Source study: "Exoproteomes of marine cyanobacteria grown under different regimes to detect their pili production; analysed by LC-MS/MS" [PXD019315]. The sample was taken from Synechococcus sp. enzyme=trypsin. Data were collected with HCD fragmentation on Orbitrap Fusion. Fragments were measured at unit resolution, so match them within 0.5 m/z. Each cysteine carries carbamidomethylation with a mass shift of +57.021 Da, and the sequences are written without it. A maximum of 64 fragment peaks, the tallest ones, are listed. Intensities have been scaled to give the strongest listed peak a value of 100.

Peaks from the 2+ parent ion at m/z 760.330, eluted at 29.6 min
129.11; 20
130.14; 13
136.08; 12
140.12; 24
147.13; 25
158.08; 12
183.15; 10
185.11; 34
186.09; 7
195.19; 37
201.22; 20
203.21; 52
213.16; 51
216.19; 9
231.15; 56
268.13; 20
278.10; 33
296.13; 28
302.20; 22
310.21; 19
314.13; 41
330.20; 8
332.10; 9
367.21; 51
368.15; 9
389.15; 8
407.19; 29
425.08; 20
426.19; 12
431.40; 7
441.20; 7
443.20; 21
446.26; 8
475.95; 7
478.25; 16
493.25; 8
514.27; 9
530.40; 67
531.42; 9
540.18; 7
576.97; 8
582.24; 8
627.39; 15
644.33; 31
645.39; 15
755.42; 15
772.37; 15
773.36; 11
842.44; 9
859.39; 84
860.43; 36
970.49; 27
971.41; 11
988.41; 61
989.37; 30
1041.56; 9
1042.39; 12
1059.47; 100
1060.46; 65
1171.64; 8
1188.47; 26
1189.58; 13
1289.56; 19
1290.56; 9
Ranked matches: {"ETTEAESQNYGYK": "99%"}
Chemical formula: C64H94N16O27
Calculated mass: 1518.6474 Da
Backbone bonds with an ion: 10 of 12
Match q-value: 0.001
Order taken from the database: E1-T2, N9-Y10
Explained peaks:
129.11; 20 (y1-H2O)
130.14; 13 (unknown)
136.08; 12 (immonium Y)
140.12; 24 (unknown)
147.13; 25 (y1)
158.08; 12 (unknown)
183.15; 10 (unknown)
185.11; 34 (unknown)
186.09; 7 (unknown)
195.19; 37 (unknown)
201.22; 20 (unknown)
203.21; 52 (a2)
213.16; 51 (b2-H2O)
216.19; 9 (unknown)
231.15; 56 (b2)
268.13; 20 (unknown)
278.10; 33 (unknown)
296.13; 28 (unknown)
302.20; 22 (unknown)
310.21; 19 (y2)
314.13; 41 (b3-H2O)
330.20; 8 (unknown)
332.10; 9 (b3)
367.21; 51 (y3)
368.15; 9 (y3 isotope)
389.15; 8 (unknown)
407.19; 29 (unknown)
425.08; 20 (unknown)
426.19; 12 (unknown)
431.40; 7 (unknown)
441.20; 7 (unknown)
443.20; 21 (b4-H2O)
446.26; 8 (unknown)
475.95; 7 (unknown)
478.25; 16 (unknown)
493.25; 8 (unknown)
514.27; 9 (b5-H2O)
530.40; 67 (y4 or y9++)
531.42; 9 (unknown)
540.18; 7 (unknown)
576.97; 8 (unknown)
582.24; 8 (unknown)
627.39; 15 (unknown)
644.33; 31 (y5)
645.39; 15 (y5 isotope)
755.42; 15 (y6-NH3)
772.37; 15 (y6)
773.36; 11 (unknown)
842.44; 9 (y7-NH3)
859.39; 84 (y7)
860.43; 36 (y7 isotope)
970.49; 27 (y8-H2O)
971.41; 11 (unknown)
988.41; 61 (y8)
989.37; 30 (y8 isotope)
1041.56; 9 (y9-H2O)
1042.39; 12 (unknown)
1059.47; 100 (y9)
1060.46; 65 (y9 isotope)
1171.64; 8 (y10-NH3)
1188.47; 26 (y10)
1189.58; 13 (y10 isotope)
1289.56; 19 (y11)
1290.56; 9 (y11 isotope)